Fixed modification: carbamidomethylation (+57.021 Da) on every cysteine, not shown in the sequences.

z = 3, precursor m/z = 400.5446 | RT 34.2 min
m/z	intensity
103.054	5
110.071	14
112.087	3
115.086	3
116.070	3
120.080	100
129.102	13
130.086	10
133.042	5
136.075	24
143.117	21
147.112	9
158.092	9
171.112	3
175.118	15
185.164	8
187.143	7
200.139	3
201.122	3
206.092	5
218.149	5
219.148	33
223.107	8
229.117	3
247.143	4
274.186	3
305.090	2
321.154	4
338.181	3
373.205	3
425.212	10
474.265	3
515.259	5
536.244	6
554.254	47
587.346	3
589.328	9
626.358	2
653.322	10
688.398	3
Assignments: 147.112 y1 +K, 218.149 y2 +A, 626.358 y6, 515.259 y10^2, 171.112 b2 +GL, 129.102 y1-H2O, 130.086 y1-NH3, 200.139 y2-H2O, 201.122 y2-NH3, 143.117 a2, 110.071 imm(H), 133.042 imm(C(cam))
Suggested sequence: GLCGSVHTAVAK - 90%
Mods: only the fixed ones; Elemental formula: C50H86N16O16S; Mass error: -0.7 ppm; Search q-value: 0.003; From protein: ATP synthase subunit gamma (Bm13860, A0A1I9GD19); Organism: Brugia malayi; Precursor neutral mass: 1198.612 Da

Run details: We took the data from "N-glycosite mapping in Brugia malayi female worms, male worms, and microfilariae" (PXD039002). The sample is from Brugia malayi. Digest: trypsin. Peptides were fragmented with HCD and the spectra were recorded on Q Exactive.